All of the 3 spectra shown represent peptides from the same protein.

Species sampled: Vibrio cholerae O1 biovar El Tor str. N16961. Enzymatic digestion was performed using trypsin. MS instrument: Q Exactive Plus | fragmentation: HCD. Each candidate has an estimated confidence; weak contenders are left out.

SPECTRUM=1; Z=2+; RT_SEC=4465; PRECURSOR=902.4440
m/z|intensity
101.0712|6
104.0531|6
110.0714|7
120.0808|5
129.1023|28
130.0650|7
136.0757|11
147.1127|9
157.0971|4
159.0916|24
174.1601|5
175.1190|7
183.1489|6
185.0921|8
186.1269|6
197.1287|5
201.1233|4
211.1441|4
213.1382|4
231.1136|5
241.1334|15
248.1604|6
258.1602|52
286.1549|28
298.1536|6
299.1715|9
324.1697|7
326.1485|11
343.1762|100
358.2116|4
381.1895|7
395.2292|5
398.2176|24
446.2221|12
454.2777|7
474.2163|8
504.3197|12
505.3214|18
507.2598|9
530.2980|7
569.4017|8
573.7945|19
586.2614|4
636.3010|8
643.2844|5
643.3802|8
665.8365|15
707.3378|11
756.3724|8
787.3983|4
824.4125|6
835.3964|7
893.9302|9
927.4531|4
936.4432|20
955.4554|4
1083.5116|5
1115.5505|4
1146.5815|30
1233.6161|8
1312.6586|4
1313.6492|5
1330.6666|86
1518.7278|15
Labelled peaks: y1 147.1127, y2 248.1604, y4 507.2598, y5 636.3010, y6 707.3378, y7 835.3964, y8 936.4432, y10 1146.5815, y10(2+) 573.7945, y11 1233.6161, y12 1330.6666, y12(2+) 665.8365, y14 1518.7278, b2 286.1549, b3 343.1762, b4 474.2163, y1-H2O 129.1023, y3-H2O 358.2116, y12-H2O 1312.6586, y12-NH3 1313.6492, a2 258.1602, a4 446.2221, p-NH3(2+) 893.9302, int. VG 157.0971, int. PI-CO 183.1489, int. PS 185.0921, int. PI 211.1441, int. PSPI 395.2292, Q immonium 101.0712, M immonium 104.0531, W immonium 159.0916
Candidate sequences:
1. WVGMPSPITQAEMQTK (99%)

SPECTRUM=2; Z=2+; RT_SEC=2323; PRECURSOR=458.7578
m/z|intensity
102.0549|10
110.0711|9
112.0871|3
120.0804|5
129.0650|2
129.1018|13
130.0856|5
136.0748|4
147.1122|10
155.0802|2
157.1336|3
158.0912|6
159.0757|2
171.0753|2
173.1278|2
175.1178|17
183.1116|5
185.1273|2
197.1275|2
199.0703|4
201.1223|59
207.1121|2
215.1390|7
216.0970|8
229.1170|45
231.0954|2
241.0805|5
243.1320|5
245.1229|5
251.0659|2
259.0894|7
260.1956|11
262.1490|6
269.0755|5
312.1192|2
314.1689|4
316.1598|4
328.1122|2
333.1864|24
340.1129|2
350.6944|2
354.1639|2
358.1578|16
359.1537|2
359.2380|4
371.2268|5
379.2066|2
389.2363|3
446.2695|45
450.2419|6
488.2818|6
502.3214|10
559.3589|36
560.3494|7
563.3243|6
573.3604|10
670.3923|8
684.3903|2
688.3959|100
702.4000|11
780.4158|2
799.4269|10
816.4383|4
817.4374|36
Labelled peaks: y1 175.1178, y2 262.1490, y3 333.1864, y4 446.2695, y5 559.3589, y6 688.3959, y7 817.4374, b2 229.1170, b3 358.1578, y1-NH3 158.0912, y2-NH3 245.1229, y3-NH3 316.1598, y7-H2O 799.4269, a2 201.1223, p-NH3(2+) 450.2419, int. IA-CO 157.1336, int. AS 159.0757, int. IA 185.1273, int. EI-CO 215.1390, int. EE-CO 231.0954, int. EE-H2O 241.0805, int. EI 243.1320, int. EE 259.0894, E immonium 102.0549, R-NH3 immonium 112.0871
Candidate sequences:
1. VEEIIASR (99%)

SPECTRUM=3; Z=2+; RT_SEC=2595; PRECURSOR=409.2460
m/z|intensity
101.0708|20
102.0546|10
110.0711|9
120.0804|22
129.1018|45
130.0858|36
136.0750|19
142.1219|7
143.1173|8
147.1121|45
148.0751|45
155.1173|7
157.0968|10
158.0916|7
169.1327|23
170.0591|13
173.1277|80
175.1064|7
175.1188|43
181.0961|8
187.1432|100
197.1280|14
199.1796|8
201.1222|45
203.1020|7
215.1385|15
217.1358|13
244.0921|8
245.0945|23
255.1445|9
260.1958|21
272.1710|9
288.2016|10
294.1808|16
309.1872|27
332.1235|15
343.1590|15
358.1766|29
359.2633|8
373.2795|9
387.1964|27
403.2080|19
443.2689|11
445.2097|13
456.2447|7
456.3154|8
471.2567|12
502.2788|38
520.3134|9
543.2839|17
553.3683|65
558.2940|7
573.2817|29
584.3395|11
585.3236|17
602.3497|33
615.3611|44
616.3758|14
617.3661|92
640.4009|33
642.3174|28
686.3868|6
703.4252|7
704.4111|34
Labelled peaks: y1 147.1121, y2 260.1958, y3 373.2795, y4 520.3134, y5 617.3661, y5(2+) 309.1872, b2 201.1222, b4 445.2097, b5 558.2940, y1-H2O 129.1018, y1-NH3 130.0858, y4-CH4SO 456.3154, y5-CH4SO 553.3683, y6-CH4SO 640.4009, y6-H2O 686.3868, a2 173.1277, int. SPM(ox) 332.1235, int. PM(ox)I 358.1766
Candidate sequences:
1. ISPM(ox)IIK (99%)

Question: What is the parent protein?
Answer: NERD domain-containing protein (VC_0811, Q9KTS7).

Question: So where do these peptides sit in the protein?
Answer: WVGMPSPITQAEMQTK (95-110), ISPMIIK (160-166), VEEIIASR (174-181).

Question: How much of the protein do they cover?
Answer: 31 of the 234 residues, or 13%.